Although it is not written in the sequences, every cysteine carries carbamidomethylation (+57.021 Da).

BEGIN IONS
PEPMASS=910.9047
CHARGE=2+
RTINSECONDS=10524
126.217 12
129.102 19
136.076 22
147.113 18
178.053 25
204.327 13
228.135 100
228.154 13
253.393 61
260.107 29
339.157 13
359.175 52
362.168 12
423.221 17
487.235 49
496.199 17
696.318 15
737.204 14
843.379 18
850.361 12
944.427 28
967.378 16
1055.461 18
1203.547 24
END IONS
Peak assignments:
147.113  y1
423.221  y3
696.318  y6
843.379  y7
944.427  y8
1203.547  y10
228.135  b2
359.175  b3
487.235  b4
129.102  y1-18
1055.461  y9-17
260.107  int(MQ)
Candidates, best first:
1) (+43.01)-ALMQMMQTFSADFEK: fairly high
Mods: carbamylation on the N-terminus
Elemental formula: C78H121N19O25S3
Monoisotopic mass: 1819.7943 Da
Mass error: +0.3 ppm
Share of listed intensity explained: 63%
Bond coverage: 9 of 14
From protein: dynamin GTPase (NEMVEDRAFT_v1g174867, A7SVT4)
Location: 328-342
Organism: Nematostella vectensis

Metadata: Biological source: Nematostella vectensis. The protease here was trypsin. Acquired on Q Exactive with HCD.